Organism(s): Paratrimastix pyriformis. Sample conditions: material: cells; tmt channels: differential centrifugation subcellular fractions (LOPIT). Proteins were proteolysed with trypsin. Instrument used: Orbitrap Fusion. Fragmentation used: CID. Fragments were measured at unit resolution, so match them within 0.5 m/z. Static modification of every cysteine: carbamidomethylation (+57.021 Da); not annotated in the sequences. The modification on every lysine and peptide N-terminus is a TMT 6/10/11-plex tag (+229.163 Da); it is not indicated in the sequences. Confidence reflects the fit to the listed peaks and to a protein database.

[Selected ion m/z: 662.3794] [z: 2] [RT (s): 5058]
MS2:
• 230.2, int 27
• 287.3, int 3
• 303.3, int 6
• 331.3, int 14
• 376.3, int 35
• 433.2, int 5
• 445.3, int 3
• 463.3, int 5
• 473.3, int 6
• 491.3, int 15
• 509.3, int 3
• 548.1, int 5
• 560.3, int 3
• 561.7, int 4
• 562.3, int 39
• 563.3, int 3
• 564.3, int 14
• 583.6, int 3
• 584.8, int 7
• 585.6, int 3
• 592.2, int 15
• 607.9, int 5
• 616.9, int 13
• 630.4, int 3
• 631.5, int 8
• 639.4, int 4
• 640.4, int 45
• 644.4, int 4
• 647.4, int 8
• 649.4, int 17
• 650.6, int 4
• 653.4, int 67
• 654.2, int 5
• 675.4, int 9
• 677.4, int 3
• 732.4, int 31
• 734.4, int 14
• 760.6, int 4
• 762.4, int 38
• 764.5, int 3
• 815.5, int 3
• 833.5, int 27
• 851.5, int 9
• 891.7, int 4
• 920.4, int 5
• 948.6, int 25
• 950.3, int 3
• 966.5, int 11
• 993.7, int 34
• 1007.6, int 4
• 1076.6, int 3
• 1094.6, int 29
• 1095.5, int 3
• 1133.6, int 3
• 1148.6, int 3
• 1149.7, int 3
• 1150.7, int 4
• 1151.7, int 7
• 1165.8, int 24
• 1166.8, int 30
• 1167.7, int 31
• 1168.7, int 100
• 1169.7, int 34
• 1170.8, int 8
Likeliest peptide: TCTGLWK
Probability: 0.99
Alternatives: none
Modifications: only the fixed ones
Chemical formula: C54[13C]8H100N12[15N]2O15S
Error: +1.5 ppm
Precursor neutral mass: 1322.744 Da
Residues the ladder does not order: none
Ions assigned: [(653.4, "p-H2O++"), (562.3, "y(2)"), (762.4, "b(5)"), (376.3, "y(1)"), (993.7, "y(6)"), (732.4, "y(4)"), (833.5, "y(5)"), (948.6, "b(6)"), (649.4, "b(4)"), (491.3, "b(2)"), (592.2, "b(3)"), (331.3, "b(1)"), (564.3, "a(3)"), (734.4, "a(5)"), (675.4, "y(3)"), (631.5, "b(4)-H2O"), (303.3, "a(1)"), (473.3, "b(2)-H2O"), (463.3, "a(2)"), (563.3, "y(2) 13C"), (815.5, "y(5)-H2O")]